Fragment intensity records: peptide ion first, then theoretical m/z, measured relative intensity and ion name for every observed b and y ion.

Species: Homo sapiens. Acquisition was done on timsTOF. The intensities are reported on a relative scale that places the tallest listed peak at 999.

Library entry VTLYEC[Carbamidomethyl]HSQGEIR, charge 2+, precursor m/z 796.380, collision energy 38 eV
288.20 880 y2
602.33 531 y5
606.31 999 b5
689.36 801 y6
766.34 555 b6
826.42 468 y7
903.40 238 b7
986.45 531 y8
990.43 230 b8
1115.49 872 y9
1304.56 278 b11
1391.64 436 y11

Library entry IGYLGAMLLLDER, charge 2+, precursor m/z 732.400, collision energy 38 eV
304.16 428 y2
334.18 467 b3
419.19 197 y3
447.26 243 b4
504.28 115 b5
532.27 98 y4
575.32 170 b6
645.36 473 y5
706.36 240 b7
758.44 613 y6
819.44 48 b8
889.48 294 y7
932.53 161 b9
960.52 70 y8
1017.54 999 y9
1045.61 53 b10
1130.62 403 y10
1160.64 38 b11
1293.69 73 y11
1350.71 97 y12

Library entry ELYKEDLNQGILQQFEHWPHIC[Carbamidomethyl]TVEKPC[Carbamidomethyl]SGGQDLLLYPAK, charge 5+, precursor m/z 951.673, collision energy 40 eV
218.15 788 y2
315.20 999 y3
406.20 953 b3
478.27 495 y4
534.29 861 b4
567.28 532 b9 2+
591.35 834 y5
595.79 898 b10 2+
652.33 760 b11 2+
704.43 843 y6
708.87 843 b12 2+
759.88 715 y14 2+
772.90 486 b13 2+
778.36 431 b6
817.52 907 y7
823.93 917 y15 2+
836.93 394 b14 2+
891.45 953 b7
932.55 825 y8
1005.49 257 b8
1125.07 742 y20 2+
1133.55 321 b9
1136.56 687 b18 2+
1190.57 440 b10
1193.60 486 y21 2+
1242.12 596 y22 2+
1253.61 605 b20 2+
1303.65 302 b11
1518.76 742 y14

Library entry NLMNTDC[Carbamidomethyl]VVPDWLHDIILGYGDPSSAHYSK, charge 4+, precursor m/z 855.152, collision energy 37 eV
359.17 378 b3
438.71 772 y8 2+
473.22 696 b4
524.74 522 y10 2+
534.27 787 y4
574.27 552 b5
605.30 696 y5
606.27 696 y11 2+
634.78 235 y12 2+
689.29 431 b6
691.32 666 y13 2+
692.34 651 y6
779.37 295 y7
849.32 598 b7
876.42 613 y8
905.90 560 b15 2+
930.45 999 y17 2+
986.99 197 y18 2+
991.45 522 y9
1047.46 507 b9
1048.47 477 y10
1104.03 824 b19 2+
1186.07 787 y21 2+
1211.53 394 y11
1235.61 636 y22 2+
1268.55 394 y12
1285.14 303 y23 2+
1422.67 590 y25 2+

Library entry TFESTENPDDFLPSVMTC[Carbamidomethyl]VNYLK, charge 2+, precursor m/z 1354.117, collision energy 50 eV
537.30 676 y4
636.37 411 y5
695.29 774 b6
796.40 793 y6
809.33 421 b7
897.45 411 y7
1028.49 343 y8
1283.51 617 b11
1311.64 999 y11
1396.59 411 b12
1424.73 666 y12
1571.80 450 y13
1679.74 460 b15

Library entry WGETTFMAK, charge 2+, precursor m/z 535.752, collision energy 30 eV
218.15 408 y2
244.11 278 b2
349.19 426 y3
373.15 161 b3
496.26 291 y4
575.25 213 b5
597.31 287 y5
698.35 191 y6
722.31 152 b6
827.40 426 y7
853.35 334 b7
884.42 999 y8
924.39 300 b8

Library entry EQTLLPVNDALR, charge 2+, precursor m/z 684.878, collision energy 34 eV
258.11 68 b2
359.16 51 b3
359.24 60 y3
472.24 97 b4
474.27 89 y4
585.32 39 b5
588.31 37 y5
682.38 90 b6
687.38 52 y6
784.43 999 y7
897.52 92 y8
1010.60 33 y9
1111.65 71 y10

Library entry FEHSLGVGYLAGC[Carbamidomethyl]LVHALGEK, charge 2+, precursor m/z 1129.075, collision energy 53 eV
333.18 533 y3
414.18 363 b3
446.26 999 y4
501.21 206 b4
517.30 289 y5
614.29 458 b5
654.36 371 y6
671.31 355 b6
753.43 491 y7
770.38 883 b7
827.40 495 b8
866.51 549 y8
990.47 145 b9
1026.54 256 y9
1083.56 173 y10
1103.55 248 b10
1154.60 190 y11
1174.59 248 b11
1231.61 248 b12
1267.68 285 y12
1391.64 215 b13
1430.75 128 y13
1487.77 351 y14
1603.79 111 b15
1643.86 409 y16

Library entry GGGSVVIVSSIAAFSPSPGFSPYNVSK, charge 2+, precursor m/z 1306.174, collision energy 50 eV
447.26 555 y4
570.32 999 b7
669.39 913 b8
707.37 789 y6
794.40 555 y7
843.46 542 b10
1027.58 506 b12
1095.55 542 y10
1098.62 456 b13
1245.68 555 b14
1279.63 456 y12
1332.72 382 b15
1366.66 617 y13
1516.80 444 b17
1584.77 617 y15
1655.81 604 y16

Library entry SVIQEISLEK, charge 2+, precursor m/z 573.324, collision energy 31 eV
300.19 521 b3
389.24 608 y3
428.25 232 b4
476.27 275 y4
557.29 304 b5
589.36 883 y5
670.38 304 b6
718.40 637 y6
757.41 195 b7
846.46 999 y7
959.54 739 y8